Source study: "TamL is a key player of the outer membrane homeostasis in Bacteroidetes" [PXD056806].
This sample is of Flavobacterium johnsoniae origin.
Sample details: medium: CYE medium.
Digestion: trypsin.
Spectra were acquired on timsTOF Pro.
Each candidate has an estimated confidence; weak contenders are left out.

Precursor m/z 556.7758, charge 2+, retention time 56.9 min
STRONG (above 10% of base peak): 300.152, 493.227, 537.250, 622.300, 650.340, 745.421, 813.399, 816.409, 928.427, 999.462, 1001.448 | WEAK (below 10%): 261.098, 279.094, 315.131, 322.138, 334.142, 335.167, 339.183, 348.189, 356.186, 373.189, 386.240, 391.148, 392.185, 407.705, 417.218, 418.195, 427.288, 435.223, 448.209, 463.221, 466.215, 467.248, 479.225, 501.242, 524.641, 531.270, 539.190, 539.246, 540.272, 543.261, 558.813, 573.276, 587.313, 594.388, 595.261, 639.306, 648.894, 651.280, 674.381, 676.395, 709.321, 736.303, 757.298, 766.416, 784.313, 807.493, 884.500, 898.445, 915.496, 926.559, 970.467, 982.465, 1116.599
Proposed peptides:
1. LADYIAMGMK [0.99]
Mods: none
Theoretical neutral mass: 1111.5406 Da
Precursor error: -3.2 ppm
Explained intensity: 47%
Bonds covered: 6 of 9
Precursor neutral mass: 1111.537 Da
Peak assignments:
466.215,y4
537.250,y5
650.340,y6
813.399,y7
928.427,y8
999.462,y9
300.152,b3
463.221,b4
435.223,a4
348.189,internal-YIA
373.189,internal-IAMG
391.148,internal-AMGM